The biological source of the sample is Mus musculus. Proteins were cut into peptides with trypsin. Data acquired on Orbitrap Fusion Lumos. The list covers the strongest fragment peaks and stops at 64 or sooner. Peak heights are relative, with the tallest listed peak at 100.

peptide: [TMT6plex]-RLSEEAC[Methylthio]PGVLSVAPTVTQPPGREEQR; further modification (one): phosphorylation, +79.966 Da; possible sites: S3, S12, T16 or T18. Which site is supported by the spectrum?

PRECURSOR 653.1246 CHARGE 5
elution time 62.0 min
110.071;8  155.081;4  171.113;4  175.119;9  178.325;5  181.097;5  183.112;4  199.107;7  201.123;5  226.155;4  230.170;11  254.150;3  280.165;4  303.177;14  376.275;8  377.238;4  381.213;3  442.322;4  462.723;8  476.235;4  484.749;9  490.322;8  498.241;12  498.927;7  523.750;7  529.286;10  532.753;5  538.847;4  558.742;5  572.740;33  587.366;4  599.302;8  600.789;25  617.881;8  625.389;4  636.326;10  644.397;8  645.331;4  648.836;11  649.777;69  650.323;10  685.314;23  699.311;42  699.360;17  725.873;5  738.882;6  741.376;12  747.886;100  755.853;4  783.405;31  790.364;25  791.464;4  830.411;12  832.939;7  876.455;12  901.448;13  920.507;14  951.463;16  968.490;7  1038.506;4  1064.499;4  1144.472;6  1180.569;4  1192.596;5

On the basis of b7++ at 572.740, b9++ at 649.777 and b10++ at 699.311, the site that fits is S3, not S12. With the modification on S3 there is a fit to b9++ at 649.777, b10++ at 699.311 and y13++ at 747.886; with it on T16 there is not. S3 accounts for b9++ at 649.777, b10++ at 699.311 and y13++ at 747.886, which T18 cannot do. S3 bears the modification, and the peptide is [TMT6plex]-RLS[Phospho]EEAC[Methylthio]PGVLSVAPTVTQPPGREEQR.

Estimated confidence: high
Fragment assignments: 747.89 (y13++) | 649.78 (b9++) | 699.31 (b10++) | 572.74 (b7++) | 783.41 (y14++) | 790.36 (b12-H2O++) | 600.79 (b9-H3PO4++) | 699.36 (y12++) | 951.46 (y8-NH3+) | 303.18 (y2+) | 876.46 (y16++) | 498.24 (b6++) | 230.17 (cleaved tag) | 648.84 (y11++) | 650.32 (b10-H3PO4++) | 484.75 (y8++) | 175.12 (y1+) | 462.72 (b5++) | 599.30 (y10++) | 968.49 (y8+) | 523.75 (b7-H3PO4++) | 498.93 (y13+++) | 832.94 (y15++) | 199.11 (int(PT)) | 1144.47 (b7+) | 738.88 (y13-H2O++) | 181.10 (int(PT-H2O)) | 201.12 (int(LS)) | 183.11 (int(LS-H2O)) | 171.11 (int(VA)) | 755.85 (b11++) | 1180.57 (y10-NH3+) | 476.24 (y8-NH3++) | 155.08 (int(PG)) | 254.15 (int(PGV))